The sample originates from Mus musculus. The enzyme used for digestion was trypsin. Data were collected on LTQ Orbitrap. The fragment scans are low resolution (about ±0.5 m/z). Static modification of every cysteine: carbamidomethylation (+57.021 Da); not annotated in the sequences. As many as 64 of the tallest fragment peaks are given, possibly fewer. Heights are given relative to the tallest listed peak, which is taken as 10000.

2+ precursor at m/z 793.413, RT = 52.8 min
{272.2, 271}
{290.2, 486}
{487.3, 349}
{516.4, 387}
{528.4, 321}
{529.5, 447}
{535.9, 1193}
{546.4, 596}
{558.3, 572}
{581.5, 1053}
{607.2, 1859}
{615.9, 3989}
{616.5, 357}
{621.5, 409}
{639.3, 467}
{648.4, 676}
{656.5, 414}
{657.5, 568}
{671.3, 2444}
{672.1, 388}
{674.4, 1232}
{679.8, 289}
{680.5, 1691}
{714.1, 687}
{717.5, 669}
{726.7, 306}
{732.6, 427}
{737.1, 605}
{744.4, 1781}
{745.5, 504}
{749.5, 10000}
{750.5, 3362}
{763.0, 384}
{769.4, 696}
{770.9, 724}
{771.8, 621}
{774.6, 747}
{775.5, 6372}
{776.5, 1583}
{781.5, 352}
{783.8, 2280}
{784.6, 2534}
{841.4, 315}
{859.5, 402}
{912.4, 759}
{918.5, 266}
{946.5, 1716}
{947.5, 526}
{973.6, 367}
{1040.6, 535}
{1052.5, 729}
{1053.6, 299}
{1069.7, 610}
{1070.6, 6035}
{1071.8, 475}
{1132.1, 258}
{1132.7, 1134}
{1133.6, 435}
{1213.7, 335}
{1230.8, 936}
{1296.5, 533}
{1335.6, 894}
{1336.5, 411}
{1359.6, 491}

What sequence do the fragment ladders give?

For precursor m/z 793.413 and charge 2+: neutral mass 1584.811 Da.

y series, reading in from the C-terminus, initial value water plus a proton (19.018):
y2 290.2: +271.2 = a gap that fits D + R (order open)
y4 546.4: +256.2 = tentatively K/Q + K/Q
y5 674.4: +128.0 = K/Q
y7 973.6: +299.2 = a gap that fits L/I + W (order open)
y8 1070.6: +97.0 = P
y9 1230.8: +160.2 = C(+57.02)
y10 1359.6: +128.8 = E
Difference between MH+ and the last y ion: 226.2 = a gap that fits E + P, or L/I + L/I (order open)

Starting from a proton (1.007), the b series reads from the N-terminus:
b 516.4: +515.4 = an unassigned stretch
b 912.4: +396.0 = an unassigned stretch
b 1040.6: +128.2 = K/Q
b 1296.5: +255.9 = tentatively K/Q + K/Q
(MH+ - H2O) less the final b ion: 271.3 = a gap that fits D + R (order open)

Reading, N- to C-terminus: <226.2>ECP<299.2>(K/Q)<255.9><271.2> (unresolved stretches are given as masses).

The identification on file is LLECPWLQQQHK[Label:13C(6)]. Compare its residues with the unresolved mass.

226.2 Da is LL, whose residues add up to 226.168.
299.2 Da is WL, whose residues add up to 299.163.
255.9 Da is QQ, whose residues add up to 256.117.
271.2 Da is HK[Label:13C(6)], whose residues add up to 271.174.
The peptide's calculated mass is 1584.818 Da.

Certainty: 0.99
Peak assignments:
y2-H2O 272.2
y2 290.2
y7++ 487.3
b4 516.4
y4-H2O 528.4
y8++ 535.9
y4 546.4
y9++ 615.9
y5-H2O 656.5
y5-NH3 657.5
y10-H2O++ 671.3
y5 674.4
y10++ 680.5
y11++ 737.1
b6-H2O 781.5
prec-H2O++ 784.6
b7 912.4
y7 973.6
b8 1040.6
y8 1070.6
y8 M+1 1071.8
y9-NH3 1213.7
y9 1230.8
b10 1296.5
y10 1359.6